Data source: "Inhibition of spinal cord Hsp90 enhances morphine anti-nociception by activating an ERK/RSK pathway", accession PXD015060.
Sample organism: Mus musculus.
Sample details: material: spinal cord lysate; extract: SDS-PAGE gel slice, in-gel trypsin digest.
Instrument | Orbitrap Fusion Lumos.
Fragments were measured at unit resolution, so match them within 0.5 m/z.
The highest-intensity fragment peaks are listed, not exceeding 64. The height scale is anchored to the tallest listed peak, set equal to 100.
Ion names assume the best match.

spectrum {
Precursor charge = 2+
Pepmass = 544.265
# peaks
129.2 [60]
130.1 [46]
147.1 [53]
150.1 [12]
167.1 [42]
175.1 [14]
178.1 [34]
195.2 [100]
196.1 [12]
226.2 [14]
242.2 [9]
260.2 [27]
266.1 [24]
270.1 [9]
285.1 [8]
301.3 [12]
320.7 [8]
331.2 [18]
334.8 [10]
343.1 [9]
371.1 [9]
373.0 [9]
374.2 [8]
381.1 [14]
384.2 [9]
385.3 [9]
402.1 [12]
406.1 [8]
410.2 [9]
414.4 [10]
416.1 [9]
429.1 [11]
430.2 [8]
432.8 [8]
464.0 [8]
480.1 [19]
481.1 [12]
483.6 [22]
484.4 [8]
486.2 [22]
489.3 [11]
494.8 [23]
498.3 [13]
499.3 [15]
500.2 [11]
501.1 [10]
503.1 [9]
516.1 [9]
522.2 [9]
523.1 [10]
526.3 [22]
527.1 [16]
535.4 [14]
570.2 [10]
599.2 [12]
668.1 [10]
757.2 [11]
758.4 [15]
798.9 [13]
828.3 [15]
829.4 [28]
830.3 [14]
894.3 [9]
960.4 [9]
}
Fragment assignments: [(147.1, "y1"), (260.2, "y2"), (331.2, "y3"), (402.1, "y4"), (489.3, "y5"), (195.2, "b2"), (266.1, "b3"), (381.1, "b4"), (599.2, "b6"), (757.2, "b8"), (828.3, "b9"), (129.2, "y1-H2O"), (242.2, "y2-H2O"), (167.1, "a2"), (535.4, "parent-H2O++")]
Candidate: GHADM[Oxidation]ASAALK
Certainty: 0.99
Alternative assignments: none
Mods: oxidation on M5
Elemental formula: C44H74N14O16S
Monoisotopic mass: 1086.5128 Da
Explained intensity: 40%
Order not shown by the fragments: G1-H2, M5-A6